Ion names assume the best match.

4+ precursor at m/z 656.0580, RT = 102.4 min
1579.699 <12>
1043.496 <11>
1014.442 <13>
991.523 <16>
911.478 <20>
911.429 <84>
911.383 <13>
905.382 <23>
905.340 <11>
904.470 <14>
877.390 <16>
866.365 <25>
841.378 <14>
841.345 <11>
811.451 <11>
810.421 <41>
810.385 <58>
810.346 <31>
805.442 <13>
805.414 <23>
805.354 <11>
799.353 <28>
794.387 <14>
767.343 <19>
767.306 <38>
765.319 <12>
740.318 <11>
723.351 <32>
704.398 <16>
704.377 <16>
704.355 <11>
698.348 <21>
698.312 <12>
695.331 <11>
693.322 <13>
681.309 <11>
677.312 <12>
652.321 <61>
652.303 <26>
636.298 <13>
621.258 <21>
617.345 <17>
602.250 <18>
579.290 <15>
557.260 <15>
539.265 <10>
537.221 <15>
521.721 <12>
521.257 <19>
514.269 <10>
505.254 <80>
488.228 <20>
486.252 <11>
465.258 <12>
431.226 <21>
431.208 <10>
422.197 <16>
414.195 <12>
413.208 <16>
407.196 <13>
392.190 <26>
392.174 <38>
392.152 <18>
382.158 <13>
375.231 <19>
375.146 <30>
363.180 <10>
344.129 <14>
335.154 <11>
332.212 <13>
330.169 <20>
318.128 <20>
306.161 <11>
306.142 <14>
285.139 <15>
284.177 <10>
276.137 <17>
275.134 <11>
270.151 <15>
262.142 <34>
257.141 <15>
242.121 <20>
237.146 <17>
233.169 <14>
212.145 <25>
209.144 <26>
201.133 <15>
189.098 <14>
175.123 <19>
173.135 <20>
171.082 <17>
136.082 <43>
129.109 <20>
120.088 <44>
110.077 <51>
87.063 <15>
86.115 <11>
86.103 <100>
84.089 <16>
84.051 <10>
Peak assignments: 911.429 (y8), 505.254 (y4), 652.321 (y5), 810.385 (y7), 392.174 (y3), 723.351 (y6), 375.146 (y3-NH3), 799.353 (b13++), 905.382 (b7), 621.258 (b5), 488.228 (b4-H2O), 318.128 (y2-NH3), 521.257 (int(FHHV)), 175.123 (y1), 276.137 (b2), 422.197 (int(FHH)), 877.390 (a7), 557.260 (b5-CH4SO), 537.221 (int(DFHH)), 306.142 (int(SAF)), 841.378 (b7-CH4SO), 189.098 (b3++), 407.196 (int(TSAF)), 521.721 (b8++), 1579.699 (b13-H2O), 335.154 (y2)
Leading candidate: M[+15.9949]KTEDFHHVIDNNLTSAFIGC[+57.0215]R, probability 99%
PTMs: oxidation on M1 and carbamidomethylation on C21
Molecular formula: C112H173N33O36S2
Monoisotopic mass: 2620.2162 Da
Share of listed intensity explained: 34%
Order not fixed by the main ion series: M1-K2, E4-D5, F6-H7, V9-N13

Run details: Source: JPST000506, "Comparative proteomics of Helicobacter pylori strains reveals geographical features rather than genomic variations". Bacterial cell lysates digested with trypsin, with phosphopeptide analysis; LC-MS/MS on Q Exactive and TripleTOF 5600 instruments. Sample conditions: organism: Helicobacter pylori. Enzyme used for proteolysis: trypsin.